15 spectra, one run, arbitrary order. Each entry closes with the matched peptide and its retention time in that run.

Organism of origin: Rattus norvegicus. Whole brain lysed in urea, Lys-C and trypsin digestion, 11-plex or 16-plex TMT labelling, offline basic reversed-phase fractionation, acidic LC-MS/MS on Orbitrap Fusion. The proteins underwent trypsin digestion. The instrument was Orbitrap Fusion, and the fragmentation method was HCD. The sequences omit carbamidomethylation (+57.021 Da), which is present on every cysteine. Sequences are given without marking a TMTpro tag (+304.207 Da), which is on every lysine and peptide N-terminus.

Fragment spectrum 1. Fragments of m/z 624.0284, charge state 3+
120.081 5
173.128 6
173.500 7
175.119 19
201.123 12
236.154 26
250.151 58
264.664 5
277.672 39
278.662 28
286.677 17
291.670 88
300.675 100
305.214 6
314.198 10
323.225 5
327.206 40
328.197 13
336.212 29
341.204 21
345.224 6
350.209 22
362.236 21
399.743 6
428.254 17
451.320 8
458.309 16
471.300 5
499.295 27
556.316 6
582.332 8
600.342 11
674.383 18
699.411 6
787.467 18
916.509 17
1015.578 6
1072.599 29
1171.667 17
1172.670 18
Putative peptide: GHTVVGVEISEIGIR
Confidence: near certain, 99%
Annotation: 175.12 = y(1) | 345.22 = y(3) | 458.31 = y(4) | 674.38 = y(6) | 787.47 = y(7) | 916.51 = y(8) | 1015.58 = y(9) | 1072.60 = y(10) | 1171.67 = y(11) | 362.24 = b(1) | 499.30 = b(2) | 250.15 = b(2)^2 | 600.34 = b(3) | 300.68 = b(3)^2 | 699.41 = b(4) | 350.21 = b(4)^2 | 399.74 = b(5)^2 | 428.25 = b(6)^2 | 328.20 = y(3)-NH3 | 582.33 = b(3)-H2O | 291.67 = b(3)-H2O^2 | 341.20 = b(4)-H2O^2 | 471.30 = a(2) | 173.13 = internal TV-CO | 201.12 = internal TV | 305.21 = intact tag | 1172.67 = y(11)+i
Eluted at 71.9 min

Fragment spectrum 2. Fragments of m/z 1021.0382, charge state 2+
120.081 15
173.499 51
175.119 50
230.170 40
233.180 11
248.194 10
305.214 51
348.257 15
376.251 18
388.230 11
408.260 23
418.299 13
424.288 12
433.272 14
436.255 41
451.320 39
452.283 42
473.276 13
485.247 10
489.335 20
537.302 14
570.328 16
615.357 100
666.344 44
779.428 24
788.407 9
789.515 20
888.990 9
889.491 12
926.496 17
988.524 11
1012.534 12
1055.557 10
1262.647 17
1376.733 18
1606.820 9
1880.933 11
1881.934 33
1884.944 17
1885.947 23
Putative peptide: MTELFQSLGDLNNVR
Confidence: near certain, 99%
Annotation: 175.12 = y(1) | 388.23 = y(3) | 615.36 = y(5) | 1262.65 = y(11) | 436.26 = b(1) | 537.30 = b(2) | 666.34 = b(3) | 779.43 = b(4) | 926.50 = b(5) | 485.25 = y(4)-NH3 | 408.26 = a(1) | 1012.53 = precursor-NH3^2 | 120.08 = immonium F | 305.21 = intact tag
Eluted at 96.5 min

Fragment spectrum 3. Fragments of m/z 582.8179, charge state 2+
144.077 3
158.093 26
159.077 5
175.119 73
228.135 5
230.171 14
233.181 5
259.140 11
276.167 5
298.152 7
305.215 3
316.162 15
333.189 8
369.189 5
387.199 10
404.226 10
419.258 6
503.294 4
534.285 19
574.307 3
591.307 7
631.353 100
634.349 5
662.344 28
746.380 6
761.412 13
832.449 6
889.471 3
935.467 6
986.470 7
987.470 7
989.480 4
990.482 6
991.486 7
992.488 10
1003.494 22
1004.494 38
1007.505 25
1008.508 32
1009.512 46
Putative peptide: NDGAVAGTR
Confidence: near certain, 99%
Annotation: 175.12 = y(1) | 276.17 = y(2) | 333.19 = y(3) | 404.23 = y(4) | 503.29 = y(5) | 631.35 = y(7) | 746.38 = y(8) | 419.26 = b(1) | 534.29 = b(2) | 591.31 = b(3) | 662.34 = b(4) | 761.41 = b(5) | 832.45 = b(6) | 889.47 = b(7) | 158.09 = y(1)-NH3 | 259.14 = y(2)-NH3 | 316.16 = y(3)-NH3 | 387.20 = y(4)-NH3 | 634.35 = a(4) | 574.31 = precursor-NH3^2 | 159.08 = internal GT | 228.14 = internal GAV | 305.22 = intact tag
Eluted at 12.6 min

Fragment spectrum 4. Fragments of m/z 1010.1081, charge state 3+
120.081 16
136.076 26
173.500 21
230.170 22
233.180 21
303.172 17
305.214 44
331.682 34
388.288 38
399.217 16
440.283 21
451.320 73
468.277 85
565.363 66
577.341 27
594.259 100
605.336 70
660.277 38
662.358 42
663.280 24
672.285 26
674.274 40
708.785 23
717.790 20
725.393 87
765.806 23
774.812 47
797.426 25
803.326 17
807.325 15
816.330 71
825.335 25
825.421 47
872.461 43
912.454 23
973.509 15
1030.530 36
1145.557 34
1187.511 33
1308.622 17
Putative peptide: YHGYSCDCSNTAYDGTFCNK
Confidence: near certain, 99%
Annotation: 451.32 = y(1) | 565.36 = y(2) | 725.39 = y(3) | 872.46 = y(4) | 973.51 = y(5) | 1030.53 = y(6) | 1145.56 = y(7) | 1308.62 = y(8) | 468.28 = b(1) | 605.34 = b(2) | 303.17 = b(2)^2 | 662.36 = b(3) | 331.68 = b(3)^2 | 825.42 = b(4) | 912.45 = b(5) | 1187.51 = b(7) | 594.26 = b(7)^2 | 674.27 = b(8)^2 | 717.79 = b(9)^2 | 774.81 = b(10)^2 | 825.34 = b(11)^2 | 708.79 = b(9)-H2O^2 | 765.81 = b(10)-H2O^2 | 816.33 = b(11)-H2O^2 | 440.28 = a(1) | 577.34 = a(2) | 797.43 = a(4) | 120.08 = immonium F | 136.08 = immonium Y | 305.21 = intact tag
Eluted at 41.9 min

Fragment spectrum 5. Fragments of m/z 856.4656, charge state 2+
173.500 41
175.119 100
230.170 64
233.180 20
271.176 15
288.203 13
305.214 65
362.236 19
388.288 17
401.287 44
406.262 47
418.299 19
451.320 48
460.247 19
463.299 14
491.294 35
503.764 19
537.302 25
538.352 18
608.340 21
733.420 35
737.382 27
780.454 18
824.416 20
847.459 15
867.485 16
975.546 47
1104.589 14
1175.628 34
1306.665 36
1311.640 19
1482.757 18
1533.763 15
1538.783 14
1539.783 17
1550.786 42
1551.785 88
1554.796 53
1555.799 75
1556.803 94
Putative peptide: TMAESLSSAELLR
Confidence: near certain, 99%
Annotation: 175.12 = y(1) | 288.20 = y(2) | 401.29 = y(3) | 975.55 = y(9) | 1104.59 = y(10) | 1175.63 = y(11) | 1306.67 = y(12) | 406.26 = b(1) | 537.30 = b(2) | 608.34 = b(3) | 737.38 = b(4) | 824.42 = b(5) | 1311.64 = b(10) | 271.18 = y(2)-NH3 | 847.46 = precursor-H2O^2 | 305.21 = intact tag
Eluted at 75.0 min

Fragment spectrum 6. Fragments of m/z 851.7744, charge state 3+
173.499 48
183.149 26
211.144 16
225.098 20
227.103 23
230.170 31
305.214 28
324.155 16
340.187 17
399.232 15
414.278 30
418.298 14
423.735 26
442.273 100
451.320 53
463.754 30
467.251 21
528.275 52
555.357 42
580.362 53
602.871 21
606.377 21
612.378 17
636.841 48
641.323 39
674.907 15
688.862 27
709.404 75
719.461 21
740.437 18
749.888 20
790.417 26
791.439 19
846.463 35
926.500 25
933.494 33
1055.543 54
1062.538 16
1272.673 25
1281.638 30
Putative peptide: HIGQGEEPEPLESHEEK
Confidence: near certain, 99%
Annotation: 451.32 = y(1) | 580.36 = y(2) | 709.40 = y(3) | 846.46 = y(4) | 423.74 = y(4)^2 | 933.49 = y(5) | 467.25 = y(5)^2 | 1062.54 = y(6) | 1272.67 = y(8) | 636.84 = y(8)^2 | 749.89 = y(10)^2 | 442.27 = b(1) | 555.36 = b(2) | 612.38 = b(3) | 740.44 = b(4) | 399.23 = b(5)^2 | 926.50 = b(6) | 463.75 = b(6)^2 | 1055.54 = b(7) | 528.28 = b(7)^2 | 1281.64 = b(9) | 641.32 = b(9)^2 | 414.28 = a(1) | 183.15 = internal PL-CO | 211.14 = internal PL | 225.10 = internal SH | 227.10 = internal EP | 324.16 = internal PEP | 340.19 = internal EPL | 305.21 = intact tag
Eluted at 31.2 min

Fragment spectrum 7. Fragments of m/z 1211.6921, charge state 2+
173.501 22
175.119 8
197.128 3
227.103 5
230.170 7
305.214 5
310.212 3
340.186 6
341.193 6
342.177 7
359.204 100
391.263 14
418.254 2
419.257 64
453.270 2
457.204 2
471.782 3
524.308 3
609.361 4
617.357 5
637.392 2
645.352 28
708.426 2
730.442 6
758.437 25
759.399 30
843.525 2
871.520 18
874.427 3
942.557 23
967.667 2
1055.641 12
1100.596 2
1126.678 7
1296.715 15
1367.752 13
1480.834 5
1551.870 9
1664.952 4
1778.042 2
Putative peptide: NPEILAIAPVLLDALTDPSR
Confidence: near certain, 99%
Annotation: 175.12 = y(1) | 359.20 = y(3) | 759.40 = y(7) | 874.43 = y(8) | 1100.60 = y(10) | 1296.72 = y(12) | 1367.75 = y(13) | 1480.83 = y(14) | 1551.87 = y(15) | 1664.95 = y(16) | 1778.04 = y(17) | 419.26 = b(1) | 645.35 = b(3) | 758.44 = b(4) | 871.52 = b(5) | 942.56 = b(6) | 1055.64 = b(7) | 1126.68 = b(8) | 341.19 = y(3)-H2O | 342.18 = y(3)-NH3 | 457.20 = y(4)-NH3 | 391.26 = a(1) | 617.36 = a(3) | 730.44 = a(4) | 843.53 = a(5) | 197.13 = internal PV | 227.10 = internal PE | 310.21 = internal PVL | 340.19 = internal PEI | 453.27 = internal PEIL | 524.31 = internal PEILA | 609.36 = internal PVLLDA | 637.39 = internal PEILAI | 305.21 = intact tag
Eluted at 105.7 min

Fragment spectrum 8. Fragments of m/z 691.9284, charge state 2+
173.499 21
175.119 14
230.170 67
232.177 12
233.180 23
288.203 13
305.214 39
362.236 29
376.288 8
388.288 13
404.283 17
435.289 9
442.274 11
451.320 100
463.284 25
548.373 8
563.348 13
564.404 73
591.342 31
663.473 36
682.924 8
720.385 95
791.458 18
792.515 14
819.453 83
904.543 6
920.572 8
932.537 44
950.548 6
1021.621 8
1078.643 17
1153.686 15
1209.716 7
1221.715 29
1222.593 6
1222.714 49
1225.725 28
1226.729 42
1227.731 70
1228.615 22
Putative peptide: GTQEVLK
Confidence: near certain, 99%
Annotation: 451.32 = y(1) | 564.40 = y(2) | 663.47 = y(3) | 792.52 = y(4) | 920.57 = y(5) | 1021.62 = y(6) | 362.24 = b(1) | 463.28 = b(2) | 591.34 = b(3) | 720.39 = b(4) | 819.45 = b(5) | 932.54 = b(6) | 435.29 = a(2) | 563.35 = a(3) | 791.46 = a(5) | 904.54 = a(6) | 682.92 = precursor-H2O^2 | 305.21 = intact tag
Eluted at 32.4 min

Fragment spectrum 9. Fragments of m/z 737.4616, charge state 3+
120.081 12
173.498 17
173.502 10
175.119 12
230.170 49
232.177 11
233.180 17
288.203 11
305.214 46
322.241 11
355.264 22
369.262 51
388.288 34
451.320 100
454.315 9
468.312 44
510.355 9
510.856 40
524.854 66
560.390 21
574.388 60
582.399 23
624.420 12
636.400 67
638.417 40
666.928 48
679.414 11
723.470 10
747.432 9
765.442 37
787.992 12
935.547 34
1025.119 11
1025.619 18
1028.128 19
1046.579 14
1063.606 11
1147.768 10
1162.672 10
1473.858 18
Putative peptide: KPTLVQGLEGQK
Confidence: near certain, 99%
Annotation: 451.32 = y(1) | 636.40 = y(3) | 765.44 = y(4) | 935.55 = y(6) | 1063.61 = y(7) | 1162.67 = y(8) | 1473.86 = y(11) | 369.26 = b(1)^2 | 468.31 = b(3)^2 | 524.85 = b(4)^2 | 1147.77 = b(5) | 574.39 = b(5)^2 | 638.42 = b(6)^2 | 666.93 = b(7)^2 | 723.47 = b(8)^2 | 787.99 = b(9)^2 | 747.43 = y(4)-H2O | 1046.58 = y(7)-NH3 | 305.21 = intact tag
Eluted at 62.9 min

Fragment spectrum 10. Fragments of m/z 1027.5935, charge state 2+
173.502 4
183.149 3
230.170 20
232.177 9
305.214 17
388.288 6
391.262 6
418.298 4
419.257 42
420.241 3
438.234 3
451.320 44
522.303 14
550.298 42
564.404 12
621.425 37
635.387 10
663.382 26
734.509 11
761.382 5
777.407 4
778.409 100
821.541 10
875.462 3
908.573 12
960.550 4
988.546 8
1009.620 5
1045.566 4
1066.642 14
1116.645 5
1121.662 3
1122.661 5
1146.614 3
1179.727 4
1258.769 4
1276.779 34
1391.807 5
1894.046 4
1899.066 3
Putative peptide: NMIDPLGTSSLGLK
Confidence: near certain, 99%
Annotation: 451.32 = y(1) | 564.40 = y(2) | 621.43 = y(3) | 734.51 = y(4) | 821.54 = y(5) | 908.57 = y(6) | 1009.62 = y(7) | 1066.64 = y(8) | 1179.73 = y(9) | 1276.78 = y(10) | 1391.81 = y(11) | 419.26 = b(1) | 550.30 = b(2) | 663.38 = b(3) | 778.41 = b(4) | 875.46 = b(5) | 988.55 = b(6) | 1045.57 = b(7) | 1146.61 = b(8) | 1258.77 = y(10)-H2O | 761.38 = b(4)-NH3 | 391.26 = a(1) | 522.30 = a(2) | 635.39 = a(3) | 960.55 = a(6) | 305.21 = intact tag
Eluted at 91.0 min

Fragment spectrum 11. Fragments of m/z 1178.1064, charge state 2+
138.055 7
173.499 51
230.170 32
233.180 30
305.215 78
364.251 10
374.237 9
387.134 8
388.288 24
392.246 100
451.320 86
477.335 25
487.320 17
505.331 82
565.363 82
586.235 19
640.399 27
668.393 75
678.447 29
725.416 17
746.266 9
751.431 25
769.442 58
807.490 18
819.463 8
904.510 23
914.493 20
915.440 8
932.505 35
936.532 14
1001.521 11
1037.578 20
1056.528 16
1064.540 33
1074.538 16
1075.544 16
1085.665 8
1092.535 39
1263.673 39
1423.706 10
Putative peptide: SLYTYCPETEEINK
Confidence: near certain, 99%
Annotation: 451.32 = y(1) | 565.36 = y(2) | 678.45 = y(3) | 807.49 = y(4) | 936.53 = y(5) | 1037.58 = y(6) | 1263.67 = y(8) | 1423.71 = y(9) | 392.25 = b(1) | 505.33 = b(2) | 668.39 = b(3) | 769.44 = b(4) | 932.51 = b(5) | 1092.54 = b(6) | 487.32 = b(2)-H2O | 751.43 = b(4)-H2O | 914.49 = b(5)-H2O | 364.25 = a(1) | 477.34 = a(2) | 640.40 = a(3) | 904.51 = a(5) | 1064.54 = a(6) | 387.13 = internal CPE | 586.24 = internal PETEE | 305.22 = intact tag
Eluted at 64.9 min

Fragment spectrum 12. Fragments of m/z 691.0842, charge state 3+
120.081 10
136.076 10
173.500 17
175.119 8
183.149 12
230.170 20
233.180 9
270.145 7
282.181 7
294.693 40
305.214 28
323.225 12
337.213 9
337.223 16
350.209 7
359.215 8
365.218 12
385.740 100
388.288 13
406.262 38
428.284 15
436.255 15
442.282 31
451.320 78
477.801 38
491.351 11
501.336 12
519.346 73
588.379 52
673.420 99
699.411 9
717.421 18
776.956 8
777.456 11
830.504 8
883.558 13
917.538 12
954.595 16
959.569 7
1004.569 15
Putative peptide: TLPGPLALSSLEHK
Confidence: near certain, 99%
Annotation: 451.32 = y(1) | 588.38 = y(2) | 294.69 = y(2)^2 | 717.42 = y(3) | 359.22 = y(3)^2 | 830.50 = y(4) | 917.54 = y(5) | 1004.57 = y(6) | 776.96 = y(12)^2 | 406.26 = b(1) | 519.35 = b(2) | 673.42 = b(4) | 883.56 = b(6) | 954.60 = b(7) | 699.41 = y(3)-H2O | 350.21 = y(3)-H2O^2 | 501.34 = b(2)-H2O | 491.35 = a(2) | 282.18 = internal PLA | 365.22 = internal LPGP | 436.26 = internal PGPLA | 305.21 = intact tag | 777.46 = y(12)^2+i
Eluted at 89.2 min

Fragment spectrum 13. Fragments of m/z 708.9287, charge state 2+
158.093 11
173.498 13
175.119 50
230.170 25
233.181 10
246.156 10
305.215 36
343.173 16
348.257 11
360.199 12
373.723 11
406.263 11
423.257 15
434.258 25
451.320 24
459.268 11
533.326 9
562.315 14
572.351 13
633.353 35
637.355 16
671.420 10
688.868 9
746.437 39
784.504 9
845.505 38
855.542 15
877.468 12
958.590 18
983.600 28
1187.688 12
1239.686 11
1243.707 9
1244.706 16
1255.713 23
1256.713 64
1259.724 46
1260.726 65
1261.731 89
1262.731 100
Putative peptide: EQAIVLVNAR
Confidence: near certain, 99%
Annotation: 175.12 = y(1) | 246.16 = y(2) | 360.20 = y(3) | 459.27 = y(4) | 572.35 = y(5) | 671.42 = y(6) | 784.50 = y(7) | 855.54 = y(8) | 983.60 = y(9) | 434.26 = b(1) | 562.32 = b(2) | 633.35 = b(3) | 746.44 = b(4) | 845.51 = b(5) | 958.59 = b(6) | 158.09 = y(1)-NH3 | 343.17 = y(3)-NH3 | 406.26 = a(1) | 305.22 = intact tag
Eluted at 51.1 min

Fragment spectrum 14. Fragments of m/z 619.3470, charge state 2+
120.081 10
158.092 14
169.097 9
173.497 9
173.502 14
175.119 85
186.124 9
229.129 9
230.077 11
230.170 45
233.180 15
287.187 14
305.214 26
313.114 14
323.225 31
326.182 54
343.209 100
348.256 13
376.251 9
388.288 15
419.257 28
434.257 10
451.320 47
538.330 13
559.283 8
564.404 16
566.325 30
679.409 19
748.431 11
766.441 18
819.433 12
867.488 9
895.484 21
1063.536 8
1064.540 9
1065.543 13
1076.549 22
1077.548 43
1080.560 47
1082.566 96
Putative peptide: NFISEPAR
Confidence: near certain, 99%
Annotation: 175.12 = y(1) | 343.21 = y(3) | 559.28 = y(5) | 819.43 = y(7) | 419.26 = b(1) | 566.33 = b(2) | 679.41 = b(3) | 766.44 = b(4) | 895.48 = b(5) | 158.09 = y(1)-NH3 | 229.13 = y(2)-NH3 | 326.18 = y(3)-NH3 | 748.43 = b(4)-H2O | 538.33 = a(2) | 867.49 = a(5) | 169.10 = internal PA | 120.08 = immonium F | 305.21 = intact tag
Eluted at 33.8 min

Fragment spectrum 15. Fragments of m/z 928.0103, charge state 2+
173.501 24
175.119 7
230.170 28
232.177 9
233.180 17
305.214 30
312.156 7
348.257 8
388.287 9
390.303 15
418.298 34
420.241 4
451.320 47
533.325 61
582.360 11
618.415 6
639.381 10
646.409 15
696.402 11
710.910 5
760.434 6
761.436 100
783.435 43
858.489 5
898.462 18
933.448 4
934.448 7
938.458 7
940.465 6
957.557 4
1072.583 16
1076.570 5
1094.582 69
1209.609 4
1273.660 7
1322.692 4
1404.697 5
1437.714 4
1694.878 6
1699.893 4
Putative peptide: LDLDPVDSGGMK
Confidence: near certain, 99%
Annotation: 451.32 = y(1) | 582.36 = y(2) | 639.38 = y(3) | 696.40 = y(4) | 783.44 = y(5) | 898.46 = y(6) | 1094.58 = y(8) | 1209.61 = y(9) | 1322.69 = y(10) | 1437.71 = y(11) | 418.30 = b(1) | 533.33 = b(2) | 646.41 = b(3) | 761.44 = b(4) | 858.49 = b(5) | 957.56 = b(6) | 1072.58 = b(7) | 1273.66 = b(10) | 1404.70 = b(11) | 1076.57 = y(8)-H2O | 390.30 = a(1) | 618.42 = a(3) | 312.16 = internal DPV | 305.21 = intact tag
Eluted at 75.1 min